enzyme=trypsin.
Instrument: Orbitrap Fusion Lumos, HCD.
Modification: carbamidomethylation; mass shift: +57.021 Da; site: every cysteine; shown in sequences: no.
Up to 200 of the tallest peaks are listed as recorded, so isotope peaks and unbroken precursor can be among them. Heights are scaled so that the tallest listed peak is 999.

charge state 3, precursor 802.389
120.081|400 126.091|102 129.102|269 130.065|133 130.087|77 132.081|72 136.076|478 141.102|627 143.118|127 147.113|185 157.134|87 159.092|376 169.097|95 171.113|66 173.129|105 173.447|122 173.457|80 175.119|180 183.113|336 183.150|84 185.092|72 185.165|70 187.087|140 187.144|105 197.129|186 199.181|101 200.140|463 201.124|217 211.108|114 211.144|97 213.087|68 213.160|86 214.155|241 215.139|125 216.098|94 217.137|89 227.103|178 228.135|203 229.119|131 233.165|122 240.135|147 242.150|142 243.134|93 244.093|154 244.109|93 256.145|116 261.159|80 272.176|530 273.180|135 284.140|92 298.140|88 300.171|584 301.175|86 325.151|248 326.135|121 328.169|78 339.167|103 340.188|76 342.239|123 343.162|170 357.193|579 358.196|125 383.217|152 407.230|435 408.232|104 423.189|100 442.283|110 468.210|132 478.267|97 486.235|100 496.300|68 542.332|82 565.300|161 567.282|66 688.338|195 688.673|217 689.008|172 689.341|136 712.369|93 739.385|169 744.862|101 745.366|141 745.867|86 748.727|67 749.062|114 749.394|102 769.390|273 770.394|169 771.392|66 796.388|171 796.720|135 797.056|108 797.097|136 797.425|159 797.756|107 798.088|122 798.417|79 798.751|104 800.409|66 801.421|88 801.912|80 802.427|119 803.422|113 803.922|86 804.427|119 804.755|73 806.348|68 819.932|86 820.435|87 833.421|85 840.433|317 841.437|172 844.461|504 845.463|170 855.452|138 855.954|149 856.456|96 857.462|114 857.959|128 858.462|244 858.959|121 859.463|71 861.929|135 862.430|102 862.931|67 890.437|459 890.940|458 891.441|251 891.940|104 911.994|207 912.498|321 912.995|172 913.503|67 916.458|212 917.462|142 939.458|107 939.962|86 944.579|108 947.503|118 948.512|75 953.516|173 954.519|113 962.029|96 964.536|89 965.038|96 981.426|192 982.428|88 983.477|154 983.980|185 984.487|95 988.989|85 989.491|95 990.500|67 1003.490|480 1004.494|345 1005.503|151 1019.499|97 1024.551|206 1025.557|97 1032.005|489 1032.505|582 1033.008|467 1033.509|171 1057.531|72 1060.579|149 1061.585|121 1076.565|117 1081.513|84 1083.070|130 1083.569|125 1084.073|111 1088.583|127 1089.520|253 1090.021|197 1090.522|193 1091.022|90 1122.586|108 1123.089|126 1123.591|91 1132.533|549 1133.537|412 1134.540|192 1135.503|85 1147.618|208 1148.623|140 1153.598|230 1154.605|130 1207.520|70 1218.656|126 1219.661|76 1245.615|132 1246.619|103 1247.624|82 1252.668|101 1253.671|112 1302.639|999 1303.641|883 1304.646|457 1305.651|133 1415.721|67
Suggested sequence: QVDPWGGSYYVEALTNEIAHR (confidence 0.99)
Molecular formula: C108H157N29O34
Calculated monoisotopic mass: 2404.1448 Da
Share of listed intensity explained: 30%
Bonds covered: 16 of 20
Measured neutral mass: 2404.145 Da
Stretches of unproven order: Q1-V2, S8-Y9, N16-E17, A19-H20
Peak annotations: 1032.505 y18^2+ M+1, 1032.005 y18^2+, 136.076 imm Y, 1033.008 y18^2+ M+2, 200.140 a2, 890.437 y16^2+, 890.940 y16^2+ M+1, 159.092 imm W, 840.433 y7, 1089.520 y19^2+, 891.441 y16^2+ M+2, 325.151 b3-H2O, 1153.598 y10, 688.673 y18^3+ M+1, 1024.551 y9, 228.135 b2, 1090.021 y19^2+ M+1, 688.338 y18^3+, 1090.522 y19^2+ M+2, 983.980 y17^2+ M+1, 175.119 y1, 953.516 y8, 841.437 y7 M+1, 689.008 y18^3+ M+2, 796.388 parent-H2O^3+, 1033.509 y18^2+ M+3, 343.162 b3, 739.385 y6, 983.477 y17^2+, 383.217 y3, 689.341 y18^3+ M+3, 796.720 parent-H2O^3+ M+1, 861.929 y15^2+, 1154.605 y10 M+1, 326.135 b3-NH3, 211.108 b2-NH3, 954.519 y8 M+1, 1253.671 y11 M+1, 797.056 parent-H2O^3+ M+2, 891.940 y16^2+ M+3, 862.430 y15^2+ M+1, 1252.668 y11, 423.189 b4-NH3, 1025.557 y9 M+1, 984.487 y17^2+ M+2, 1091.022 y19^2+ M+3, 833.421 y14^2+, 496.300 y4, 862.931 y15^2+ M+2, 1415.721 y12